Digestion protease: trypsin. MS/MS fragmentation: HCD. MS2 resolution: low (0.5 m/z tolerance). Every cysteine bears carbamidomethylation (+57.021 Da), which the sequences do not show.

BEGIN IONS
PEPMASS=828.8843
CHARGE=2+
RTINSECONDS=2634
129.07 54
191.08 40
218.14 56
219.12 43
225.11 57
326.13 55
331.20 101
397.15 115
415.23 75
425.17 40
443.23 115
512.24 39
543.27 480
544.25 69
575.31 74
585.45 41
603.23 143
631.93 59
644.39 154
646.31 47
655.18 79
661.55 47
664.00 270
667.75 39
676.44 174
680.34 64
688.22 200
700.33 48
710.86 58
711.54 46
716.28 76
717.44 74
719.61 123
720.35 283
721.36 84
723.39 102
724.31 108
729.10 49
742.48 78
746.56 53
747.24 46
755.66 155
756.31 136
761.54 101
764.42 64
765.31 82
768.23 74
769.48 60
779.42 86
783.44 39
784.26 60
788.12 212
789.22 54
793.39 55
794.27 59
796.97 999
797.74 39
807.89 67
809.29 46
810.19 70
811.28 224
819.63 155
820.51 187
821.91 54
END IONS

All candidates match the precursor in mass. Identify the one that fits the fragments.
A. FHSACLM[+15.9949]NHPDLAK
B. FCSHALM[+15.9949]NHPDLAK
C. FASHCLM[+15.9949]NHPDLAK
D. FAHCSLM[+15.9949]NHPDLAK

Select C (FASHCLM[+15.9949]NHPDLAK).

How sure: firm
Peaks accounted for:
  543.27 y5
  664.00 b11++
  688.22 a6
  676.44 y11++
  603.23 b5
  443.23 b4
  331.20 y3
  716.28 b6
  415.23 a4
  575.31 a5
  544.25 y5 isotope
  680.34 y6
  794.27 y7
  218.14 y2
  129.07 y1-H2O
  425.17 b4-H2O
  191.08 a2